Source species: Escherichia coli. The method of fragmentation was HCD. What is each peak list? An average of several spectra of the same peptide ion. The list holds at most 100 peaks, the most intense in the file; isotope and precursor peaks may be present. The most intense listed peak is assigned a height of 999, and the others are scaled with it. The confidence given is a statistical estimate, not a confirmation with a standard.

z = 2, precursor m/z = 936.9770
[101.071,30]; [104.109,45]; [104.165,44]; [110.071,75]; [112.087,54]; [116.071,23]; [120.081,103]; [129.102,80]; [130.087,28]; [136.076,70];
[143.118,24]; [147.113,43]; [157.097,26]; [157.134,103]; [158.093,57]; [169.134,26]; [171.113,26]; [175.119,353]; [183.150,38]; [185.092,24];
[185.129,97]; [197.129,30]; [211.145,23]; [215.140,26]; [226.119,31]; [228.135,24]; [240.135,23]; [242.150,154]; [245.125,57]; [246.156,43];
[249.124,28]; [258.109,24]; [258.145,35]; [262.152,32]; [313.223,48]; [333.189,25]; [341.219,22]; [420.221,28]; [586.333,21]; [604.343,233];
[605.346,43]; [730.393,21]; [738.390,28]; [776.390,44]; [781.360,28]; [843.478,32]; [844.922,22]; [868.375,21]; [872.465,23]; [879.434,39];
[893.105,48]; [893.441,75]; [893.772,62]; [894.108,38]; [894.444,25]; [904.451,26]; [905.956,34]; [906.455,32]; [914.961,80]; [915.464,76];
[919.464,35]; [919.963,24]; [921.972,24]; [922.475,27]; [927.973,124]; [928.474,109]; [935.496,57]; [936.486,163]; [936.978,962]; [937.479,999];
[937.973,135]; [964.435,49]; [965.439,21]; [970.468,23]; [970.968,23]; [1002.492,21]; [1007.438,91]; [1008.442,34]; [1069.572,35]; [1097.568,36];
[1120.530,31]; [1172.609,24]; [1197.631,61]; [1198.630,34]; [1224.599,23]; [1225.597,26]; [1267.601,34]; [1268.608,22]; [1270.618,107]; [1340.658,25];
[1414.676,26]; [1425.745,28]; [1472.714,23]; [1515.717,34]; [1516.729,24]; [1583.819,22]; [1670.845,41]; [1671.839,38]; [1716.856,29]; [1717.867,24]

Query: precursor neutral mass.
(m/z − 1.00728) × 2 = 1871.939 Da.

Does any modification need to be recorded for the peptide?
Yes. The peptide carries the following: a sodium ion in place of a proton on E10.

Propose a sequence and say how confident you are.
ALGVTFFLPEGDAISASR with a sodium ion in place of a proton (+21.982 Da); the site is not settled (confident)

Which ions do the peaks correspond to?
112.09,imm(R-NH3)
120.08,imm(F)
129.10,int GV-CO
143.12,int LG-CO
157.10,int GV
157.13,a2
158.09,y1-NH3
171.11,int LG
175.12,y1
183.15,int LP-CO
185.13,b2
211.15,int LP
240.14,int GVT-H2O
242.15,b3
245.13,y2-NH3
249.12,int TF
258.15,int GVT
262.15,y2
313.22,a4
333.19,y3
341.22,b4
420.22,y4
586.33,y6-H2O
604.34,y6
605.35,y6 13C
776.39,y8
844.92,y16++
927.97,precursor-H2O++
928.47,precursor-H2O++ 13C
936.98,precursor++
937.48,precursor++ 13C
937.97,precursor++ 13C2
1007.44,y10-NH3
1008.44,y10-NH3 13C
1069.57,a10
1097.57,b10
1120.53,y11-NH3
1267.60,y12-NH3
1268.61,y12-NH3 13C
1340.66,b13
1414.68,y13-NH3
1515.72,y14-NH3
1516.73,y14-NH3 13C

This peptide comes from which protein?
ATP-dependent zinc metalloprotease FtsH (ftsH, P0AAI3), residues 442 to 459.

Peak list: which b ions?
b2, b3, b4, b10 and b13.

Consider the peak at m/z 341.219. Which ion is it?
The ion observed at m/z 341.219 is b4. It represents the first 4 residues (ALGV), charge 1+.